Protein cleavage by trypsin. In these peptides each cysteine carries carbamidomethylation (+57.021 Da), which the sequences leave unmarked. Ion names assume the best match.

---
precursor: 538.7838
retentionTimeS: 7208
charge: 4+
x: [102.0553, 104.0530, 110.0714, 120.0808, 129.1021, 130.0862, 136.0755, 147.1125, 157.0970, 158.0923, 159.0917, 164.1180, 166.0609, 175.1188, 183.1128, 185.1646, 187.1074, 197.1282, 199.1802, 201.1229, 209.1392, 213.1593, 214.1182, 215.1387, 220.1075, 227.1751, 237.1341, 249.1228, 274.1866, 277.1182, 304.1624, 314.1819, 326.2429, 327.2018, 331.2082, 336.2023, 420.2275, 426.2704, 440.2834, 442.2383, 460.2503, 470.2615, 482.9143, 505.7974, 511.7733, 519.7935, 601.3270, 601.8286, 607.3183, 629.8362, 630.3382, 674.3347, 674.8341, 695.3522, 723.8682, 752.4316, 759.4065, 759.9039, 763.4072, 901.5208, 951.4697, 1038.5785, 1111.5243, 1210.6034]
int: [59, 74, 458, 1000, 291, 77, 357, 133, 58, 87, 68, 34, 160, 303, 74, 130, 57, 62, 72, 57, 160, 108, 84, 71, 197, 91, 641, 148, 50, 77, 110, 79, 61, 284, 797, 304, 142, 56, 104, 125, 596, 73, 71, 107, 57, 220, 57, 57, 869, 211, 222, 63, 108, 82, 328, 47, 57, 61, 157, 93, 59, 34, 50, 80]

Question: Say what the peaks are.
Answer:
175.1188,y1+
274.1866,y2+
331.2082,y3+
460.2503,y4+
607.3183,y5+
304.1624,y5++
763.4072,y7+
951.4697,y9+
237.1341,b2+
336.2023,b3+
901.5208,b8+
1038.5785,b9+
519.7935,b9++
601.3270,b10++
629.8362,b11++
420.2275,b11+++
695.3522,b12++
723.8682,b13++
482.9143,b13+++
158.0923,y1-NH3+
314.1819,y3-NH3+
442.2383,y4-H2O+
209.1392,a2+
129.1021,int GV-CO
157.0970,int GV
185.1646,int VL-CO
197.1282,int LT-H2O
213.1593,int VL
215.1387,int LT
249.1228,int FE-CO
277.1182,int FE
102.0553,immonium E
104.0530,immonium M
110.0714,immonium H
120.0808,immonium F
136.0755,immonium Y
601.8286,b10++ isotope
630.3382,b11++ isotope

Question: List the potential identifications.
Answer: VHVLTHTLHYGMGVFEGVR [secure]